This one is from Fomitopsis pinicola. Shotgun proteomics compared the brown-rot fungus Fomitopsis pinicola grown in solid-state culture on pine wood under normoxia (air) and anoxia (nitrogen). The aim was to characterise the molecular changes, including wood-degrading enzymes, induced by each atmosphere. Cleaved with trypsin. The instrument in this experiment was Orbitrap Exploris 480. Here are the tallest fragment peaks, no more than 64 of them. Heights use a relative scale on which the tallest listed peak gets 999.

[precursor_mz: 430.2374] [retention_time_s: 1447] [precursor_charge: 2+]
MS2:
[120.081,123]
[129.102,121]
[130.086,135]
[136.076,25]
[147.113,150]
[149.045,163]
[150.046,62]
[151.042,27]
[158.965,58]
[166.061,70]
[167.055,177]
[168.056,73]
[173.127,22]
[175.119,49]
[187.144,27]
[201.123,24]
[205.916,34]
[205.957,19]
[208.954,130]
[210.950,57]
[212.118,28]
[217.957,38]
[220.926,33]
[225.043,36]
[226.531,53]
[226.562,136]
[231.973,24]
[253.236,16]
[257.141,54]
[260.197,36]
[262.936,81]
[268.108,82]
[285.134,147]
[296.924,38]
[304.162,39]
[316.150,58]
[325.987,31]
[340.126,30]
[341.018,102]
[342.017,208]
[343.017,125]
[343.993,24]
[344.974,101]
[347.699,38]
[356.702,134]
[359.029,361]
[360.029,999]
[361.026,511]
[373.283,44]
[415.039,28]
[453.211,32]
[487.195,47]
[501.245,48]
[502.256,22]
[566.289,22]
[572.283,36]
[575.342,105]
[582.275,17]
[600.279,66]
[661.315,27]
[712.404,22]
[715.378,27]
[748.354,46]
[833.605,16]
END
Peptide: FHSDLLK - firm
PTMs: none
Monoisotopic mass: 858.4600 Da
Precursor mass error: +0.3 ppm
Share of listed intensity explained: 22%
Bond coverage: 5 of 6
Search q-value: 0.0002
Protein match: T6SS Phospholipase effector Tle1-like catalytic domain-containing protein (FOMPIDRAFT_1022395, S8FQ71)
Position in protein: 349-355
Order not shown by the fragments: S3-D4
Fragment assignments: 120.081 imm. F | 129.102 y1-18 | 130.086 y1-17 | 147.113 y1 | 257.141 a2 | 260.197 y2 | 285.134 b2 | 347.699 y6-18(2+) | 356.702 y6(2+) | 373.283 y3 | 487.195 b4 | 572.283 a5 | 575.342 y5 | 582.275 b5-18 | 600.279 b5 | 712.404 y6